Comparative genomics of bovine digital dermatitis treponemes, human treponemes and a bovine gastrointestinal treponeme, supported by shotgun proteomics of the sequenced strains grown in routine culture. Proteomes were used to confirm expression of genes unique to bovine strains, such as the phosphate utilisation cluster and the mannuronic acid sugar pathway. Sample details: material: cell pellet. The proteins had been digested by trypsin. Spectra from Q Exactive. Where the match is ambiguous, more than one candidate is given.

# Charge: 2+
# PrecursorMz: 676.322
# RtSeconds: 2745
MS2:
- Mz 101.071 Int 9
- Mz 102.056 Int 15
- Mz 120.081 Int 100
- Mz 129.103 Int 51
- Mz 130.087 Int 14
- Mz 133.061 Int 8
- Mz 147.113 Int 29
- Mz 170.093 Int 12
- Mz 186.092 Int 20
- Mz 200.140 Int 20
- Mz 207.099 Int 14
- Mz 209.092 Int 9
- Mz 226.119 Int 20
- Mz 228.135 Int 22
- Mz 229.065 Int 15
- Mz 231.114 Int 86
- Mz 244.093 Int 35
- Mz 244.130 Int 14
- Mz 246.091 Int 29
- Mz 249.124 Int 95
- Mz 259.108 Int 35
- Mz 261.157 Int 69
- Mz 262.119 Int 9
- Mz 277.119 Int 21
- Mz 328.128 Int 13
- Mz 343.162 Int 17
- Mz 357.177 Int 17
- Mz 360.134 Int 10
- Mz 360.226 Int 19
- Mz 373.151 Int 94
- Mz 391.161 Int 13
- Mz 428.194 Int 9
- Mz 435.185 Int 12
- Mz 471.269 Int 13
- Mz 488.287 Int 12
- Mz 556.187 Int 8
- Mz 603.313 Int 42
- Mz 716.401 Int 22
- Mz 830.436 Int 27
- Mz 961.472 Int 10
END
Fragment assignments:
147.113: y1+
261.157: y2+
360.226: y3+
488.287: y4+
603.313: y5+
716.401: y6+
830.436: y7+
961.472: y8+
277.119: b2+
391.161: b3+
129.103: y1-H2O+
130.087: y1-NH3+
244.130: y2-NH3+
259.108: b2-H2O+
373.151: b3-H2O+
102.056: a1+
249.124: a2+
200.140: int. NI-CO
228.135: int. NI
244.093: int. DQ
246.091: int. NM
262.119: int. FN
343.162: int. NID
357.177: int. IDQ
360.134: int. NMN
101.071: imm. Q
120.081: imm. F
Top candidate: EFNMNIDQVNK (0.99)
Modifications: none | Monoisotopic mass: 1350.6238 Da | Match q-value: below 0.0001 | Neutral mass: 1350.629 Da